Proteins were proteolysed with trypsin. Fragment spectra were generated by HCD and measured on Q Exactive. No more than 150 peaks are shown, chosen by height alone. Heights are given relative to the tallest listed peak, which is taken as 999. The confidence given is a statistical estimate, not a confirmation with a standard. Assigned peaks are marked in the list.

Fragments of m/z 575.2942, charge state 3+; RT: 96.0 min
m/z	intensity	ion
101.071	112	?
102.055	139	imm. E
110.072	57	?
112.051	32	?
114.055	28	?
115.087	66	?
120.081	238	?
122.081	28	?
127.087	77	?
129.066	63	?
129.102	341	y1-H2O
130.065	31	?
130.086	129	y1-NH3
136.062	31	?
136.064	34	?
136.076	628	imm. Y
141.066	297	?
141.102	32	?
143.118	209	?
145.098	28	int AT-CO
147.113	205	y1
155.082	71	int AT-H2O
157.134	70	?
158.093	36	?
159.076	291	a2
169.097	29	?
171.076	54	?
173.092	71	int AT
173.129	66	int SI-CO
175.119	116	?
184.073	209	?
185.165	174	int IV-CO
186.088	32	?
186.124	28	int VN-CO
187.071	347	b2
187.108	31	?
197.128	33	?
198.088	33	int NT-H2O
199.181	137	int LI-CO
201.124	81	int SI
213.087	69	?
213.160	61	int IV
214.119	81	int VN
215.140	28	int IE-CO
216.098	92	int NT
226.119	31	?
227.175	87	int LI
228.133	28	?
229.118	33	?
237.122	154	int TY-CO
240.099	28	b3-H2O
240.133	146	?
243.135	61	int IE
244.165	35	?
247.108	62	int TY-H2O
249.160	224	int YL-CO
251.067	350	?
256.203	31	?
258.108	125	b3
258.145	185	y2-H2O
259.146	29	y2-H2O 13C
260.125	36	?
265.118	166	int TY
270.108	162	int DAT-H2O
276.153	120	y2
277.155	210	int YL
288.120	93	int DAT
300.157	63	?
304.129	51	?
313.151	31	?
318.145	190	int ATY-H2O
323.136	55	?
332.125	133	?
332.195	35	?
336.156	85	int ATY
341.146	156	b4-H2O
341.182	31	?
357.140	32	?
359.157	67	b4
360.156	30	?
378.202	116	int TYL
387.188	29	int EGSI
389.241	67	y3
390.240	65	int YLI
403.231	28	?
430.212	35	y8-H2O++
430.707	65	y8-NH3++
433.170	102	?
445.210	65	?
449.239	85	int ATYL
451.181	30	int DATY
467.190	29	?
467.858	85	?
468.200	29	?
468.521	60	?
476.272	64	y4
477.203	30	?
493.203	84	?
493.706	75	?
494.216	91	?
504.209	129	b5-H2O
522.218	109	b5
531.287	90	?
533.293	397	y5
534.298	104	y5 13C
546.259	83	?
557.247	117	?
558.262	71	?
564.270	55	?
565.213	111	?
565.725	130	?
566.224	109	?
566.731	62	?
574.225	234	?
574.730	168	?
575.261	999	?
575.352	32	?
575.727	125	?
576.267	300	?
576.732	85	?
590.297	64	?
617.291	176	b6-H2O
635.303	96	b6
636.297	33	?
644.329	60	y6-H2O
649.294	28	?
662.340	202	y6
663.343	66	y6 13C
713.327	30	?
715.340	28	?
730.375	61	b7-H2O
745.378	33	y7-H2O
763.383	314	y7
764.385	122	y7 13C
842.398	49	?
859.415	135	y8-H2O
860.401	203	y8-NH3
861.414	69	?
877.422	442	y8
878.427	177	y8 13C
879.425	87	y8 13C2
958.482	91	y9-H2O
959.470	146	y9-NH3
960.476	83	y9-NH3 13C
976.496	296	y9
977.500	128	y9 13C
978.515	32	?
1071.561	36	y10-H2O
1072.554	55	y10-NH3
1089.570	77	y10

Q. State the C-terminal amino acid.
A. K (lysine).

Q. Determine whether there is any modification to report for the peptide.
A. No.

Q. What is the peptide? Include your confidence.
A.
* ADATYLIVNTEGSIEK | high

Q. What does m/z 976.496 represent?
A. m/z 976.496 is due to y9, that is, the last 9 residues (VNTEGSIEK), charge 1+.

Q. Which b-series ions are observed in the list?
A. b2, b3, b4, b5 and b6.

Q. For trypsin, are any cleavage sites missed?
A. It has none.